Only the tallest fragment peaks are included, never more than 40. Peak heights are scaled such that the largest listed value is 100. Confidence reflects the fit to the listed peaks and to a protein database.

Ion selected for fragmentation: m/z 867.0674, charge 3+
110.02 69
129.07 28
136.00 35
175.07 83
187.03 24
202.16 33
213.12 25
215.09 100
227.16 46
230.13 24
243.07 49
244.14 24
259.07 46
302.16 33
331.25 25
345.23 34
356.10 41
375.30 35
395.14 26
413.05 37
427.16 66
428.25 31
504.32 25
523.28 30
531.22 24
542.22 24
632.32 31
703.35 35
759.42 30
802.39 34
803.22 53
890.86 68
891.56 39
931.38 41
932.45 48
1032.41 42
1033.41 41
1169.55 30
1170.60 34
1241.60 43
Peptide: IEN(deam)GEEM(ox)PEEAIAHTEVAQESIR (confidence 55%)
Marked peaks: {"y1": 175.07, "y3": 375.30, "y4": 504.32, "y5": 632.32, "y6": 703.35, "y7": 802.39, "y8": 931.38, "y9": 1032.41, "y10": 1169.55, "b2": 243.07, "b7-NH3": 803.22, "a2": 215.09, "H immonium": 110.02}

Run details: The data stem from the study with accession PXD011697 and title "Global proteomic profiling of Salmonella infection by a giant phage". The sample was prepared from Salmonella phage SPN3US. Proteolysis: trypsin. What were the spectra measured on? Orbitrap Fusion Lumos. Fragment tolerance: 0.5 m/z.